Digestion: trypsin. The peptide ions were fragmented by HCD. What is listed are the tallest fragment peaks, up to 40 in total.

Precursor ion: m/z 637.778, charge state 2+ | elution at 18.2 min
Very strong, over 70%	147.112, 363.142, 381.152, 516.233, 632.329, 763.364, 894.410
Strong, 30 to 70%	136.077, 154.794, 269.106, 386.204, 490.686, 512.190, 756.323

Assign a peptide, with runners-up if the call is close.
NEHMMIDEQK (confidence 0.99)

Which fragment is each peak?
y1+ (147.11) | internal-HM (269.11) | b3-H2O+ (363.14) | b3+ (381.15) | y3-H2O+ (386.20) | b4+ (512.19) | y8++ (516.23) | y5+ (632.33) | b6+ (756.32) | y6+ (763.36) | y7+ (894.41)

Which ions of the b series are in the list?
b3, b4 and b6.

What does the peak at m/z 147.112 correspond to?
m/z 147.112 is assigned as y1+, that is, the last residue (K), charge 1+.

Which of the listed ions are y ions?
y1, y5, y6, y7 and y8.